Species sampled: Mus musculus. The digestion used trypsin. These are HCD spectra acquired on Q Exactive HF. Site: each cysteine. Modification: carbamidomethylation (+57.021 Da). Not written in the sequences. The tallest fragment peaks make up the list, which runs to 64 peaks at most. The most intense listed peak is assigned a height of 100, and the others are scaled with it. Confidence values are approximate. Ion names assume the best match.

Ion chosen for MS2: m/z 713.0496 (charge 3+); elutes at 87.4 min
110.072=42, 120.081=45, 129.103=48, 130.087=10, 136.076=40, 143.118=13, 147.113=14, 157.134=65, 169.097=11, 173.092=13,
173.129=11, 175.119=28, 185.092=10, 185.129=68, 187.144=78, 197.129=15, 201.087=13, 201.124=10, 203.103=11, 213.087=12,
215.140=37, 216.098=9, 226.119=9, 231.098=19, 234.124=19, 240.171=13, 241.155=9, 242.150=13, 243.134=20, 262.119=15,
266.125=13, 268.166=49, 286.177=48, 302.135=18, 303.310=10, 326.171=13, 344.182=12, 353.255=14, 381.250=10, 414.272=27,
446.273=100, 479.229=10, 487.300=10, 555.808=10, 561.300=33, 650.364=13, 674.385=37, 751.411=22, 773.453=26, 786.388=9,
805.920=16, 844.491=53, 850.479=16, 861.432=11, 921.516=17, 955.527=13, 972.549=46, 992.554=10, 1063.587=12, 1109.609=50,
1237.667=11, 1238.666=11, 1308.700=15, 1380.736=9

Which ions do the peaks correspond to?
446.273 [y4], 187.144 [TL-CO internal], 185.129 [b2], 157.134 [a2], 844.491 [y8], 1109.609 [y10], 268.166 [b3-H2O], 286.177 [b3], 972.549 [y9], 110.072 [H immonium], 674.385 [y6], 215.140 [TL internal], 561.300 [y5], 175.119 [y1], 773.453 [y7], 243.134 [LE internal], 231.098 [ET internal], 302.135 [TEA internal], 197.129 [TL-H2O internal], 1308.700 [y12], 955.527 [y9-NH3], 201.087 [EA internal], 326.171 [TLE-H2O internal], 266.125 [QH internal], 173.092 [AT internal], 213.087 [ET-H2O internal], 344.182 [TLE internal], 203.103 [ET-CO internal], 861.432 [y16-NH3^2], 1238.666 [y11 isotope], 1237.667 [y11], 381.250 [b4-H2O]

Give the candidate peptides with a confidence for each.
LATLETEAAQHQAVIDGLTR (prob. 0.99)

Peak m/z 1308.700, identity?
The peak at m/z 1308.700 is assigned to y12, which represents the last 12 residues (AQHQAVIDGLTR), charge 1+.

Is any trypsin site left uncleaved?
No missed cleavages.